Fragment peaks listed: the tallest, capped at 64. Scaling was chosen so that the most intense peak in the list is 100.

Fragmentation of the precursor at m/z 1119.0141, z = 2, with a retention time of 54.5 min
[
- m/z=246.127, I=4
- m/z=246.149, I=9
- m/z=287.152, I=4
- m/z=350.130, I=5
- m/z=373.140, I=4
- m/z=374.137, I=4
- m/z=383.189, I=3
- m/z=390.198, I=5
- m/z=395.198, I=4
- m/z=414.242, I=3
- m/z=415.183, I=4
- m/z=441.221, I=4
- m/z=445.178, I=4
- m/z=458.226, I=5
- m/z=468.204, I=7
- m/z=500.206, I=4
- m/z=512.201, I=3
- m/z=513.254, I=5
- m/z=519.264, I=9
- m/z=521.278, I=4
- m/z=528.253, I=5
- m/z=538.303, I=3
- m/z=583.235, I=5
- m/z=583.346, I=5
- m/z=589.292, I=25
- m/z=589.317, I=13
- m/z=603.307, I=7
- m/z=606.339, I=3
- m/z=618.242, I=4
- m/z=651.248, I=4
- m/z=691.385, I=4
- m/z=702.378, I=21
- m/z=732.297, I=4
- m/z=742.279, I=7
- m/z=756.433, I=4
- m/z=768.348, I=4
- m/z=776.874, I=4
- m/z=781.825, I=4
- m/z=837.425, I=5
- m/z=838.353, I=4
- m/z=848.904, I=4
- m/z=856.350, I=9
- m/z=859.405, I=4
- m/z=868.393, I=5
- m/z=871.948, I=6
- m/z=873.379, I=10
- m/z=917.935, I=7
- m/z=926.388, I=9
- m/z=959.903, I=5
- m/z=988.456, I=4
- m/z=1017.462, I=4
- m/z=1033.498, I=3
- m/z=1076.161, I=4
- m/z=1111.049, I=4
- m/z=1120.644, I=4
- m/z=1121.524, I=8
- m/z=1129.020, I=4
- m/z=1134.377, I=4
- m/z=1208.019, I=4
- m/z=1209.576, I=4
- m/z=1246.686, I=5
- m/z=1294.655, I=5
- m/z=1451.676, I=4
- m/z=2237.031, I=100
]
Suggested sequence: EADGLNC[Carbamidomethyl]LAYDEAIIAQQDK (confidence 90%)
Chemical formula: C94H149N25O36S
Precursor mass error: -8.1 ppm
Intensity explained: 43%
Matched peaks: 373.140 b4+ | 390.198 y3+ | 468.204 b5-H2O+ | 583.235 b6-NH3+ | 589.292 y5+ | 702.378 y6+ | 742.279 b7-H2O+ | 856.350 b8-NH3+ | 873.379 b8+ | 2237.031 prec+

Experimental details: Recorded for this sample: extract: PBS wash with protease inhibitors. Peptides were produced with trypsin as the protease. Acquisition was done on timsTOF Pro.